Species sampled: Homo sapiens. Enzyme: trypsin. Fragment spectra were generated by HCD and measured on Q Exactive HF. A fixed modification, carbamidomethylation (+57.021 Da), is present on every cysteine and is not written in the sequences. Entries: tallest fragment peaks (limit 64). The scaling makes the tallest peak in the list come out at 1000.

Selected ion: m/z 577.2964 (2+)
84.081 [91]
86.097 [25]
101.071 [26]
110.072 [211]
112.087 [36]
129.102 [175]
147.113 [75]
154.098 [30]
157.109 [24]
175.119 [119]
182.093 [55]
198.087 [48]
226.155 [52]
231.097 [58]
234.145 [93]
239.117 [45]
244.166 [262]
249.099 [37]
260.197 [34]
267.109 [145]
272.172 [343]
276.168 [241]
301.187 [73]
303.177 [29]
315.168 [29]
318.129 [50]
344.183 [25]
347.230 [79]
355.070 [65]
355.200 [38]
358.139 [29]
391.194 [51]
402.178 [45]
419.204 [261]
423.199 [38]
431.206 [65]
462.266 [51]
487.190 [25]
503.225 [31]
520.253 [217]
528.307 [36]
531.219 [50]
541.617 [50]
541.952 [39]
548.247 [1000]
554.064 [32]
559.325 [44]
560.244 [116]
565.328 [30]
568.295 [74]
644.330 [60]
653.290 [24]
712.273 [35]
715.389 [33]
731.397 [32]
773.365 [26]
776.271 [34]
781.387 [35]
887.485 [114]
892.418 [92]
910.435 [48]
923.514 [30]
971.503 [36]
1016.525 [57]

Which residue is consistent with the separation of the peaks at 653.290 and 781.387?
The observed gap, 128.097, agrees with the residue mass of lysine (K), 128.095.

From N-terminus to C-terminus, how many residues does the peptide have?
It contains 10 residues.

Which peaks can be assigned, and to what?
ion	m/z
y(1)	147.113
y(2)	244.166
y(6)	731.397
y(8)	887.485
y(9)	1016.525
b(2)	267.109
b(4)	423.199
b(6)	653.290
b(7)	781.387
b(7)++	391.194
b(8)	910.435
y(1)-H2O	129.102
y(2)-H2O	226.155
y(3)-H2O	355.200
b(2)-H2O	249.099
b(8)-H2O	892.418
a(2)	239.117
parent-H2O++	568.295
imm. K-NH3	84.081
imm. H	110.072

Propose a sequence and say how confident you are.
HEGVTEKEPK
Probability: 0.99
Alternative assignments: none close

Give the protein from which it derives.
Zinc finger protein 280C (ZNF280C, Q8ND82), residues 302 to 311.